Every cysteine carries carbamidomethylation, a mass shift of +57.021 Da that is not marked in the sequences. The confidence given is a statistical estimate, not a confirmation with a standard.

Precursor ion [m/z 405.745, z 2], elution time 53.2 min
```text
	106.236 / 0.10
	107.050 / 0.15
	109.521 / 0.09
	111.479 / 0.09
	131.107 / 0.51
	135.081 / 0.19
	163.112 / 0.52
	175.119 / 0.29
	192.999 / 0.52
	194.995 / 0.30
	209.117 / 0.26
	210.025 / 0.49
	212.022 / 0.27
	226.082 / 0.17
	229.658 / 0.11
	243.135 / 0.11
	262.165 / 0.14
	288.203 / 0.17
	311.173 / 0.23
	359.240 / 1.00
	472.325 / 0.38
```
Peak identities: [(175.119, "y1 +R"), (288.203, "y2 +L"), (359.240, "y3 +A"), (472.325, "y4 +I"), (226.082, "b2 +(pyro)-QN"), (311.173, "a3")]
Best candidate: (pyro)-QNLIALR
Conf.: 0.99
Mods: cyclisation to pyroglutamate on the N-terminus | Chemical formula: C36H63N11O10 | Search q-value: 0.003

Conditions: For digestion, trypsin was used. Fragment spectra were generated by HCD and measured on Q Exactive.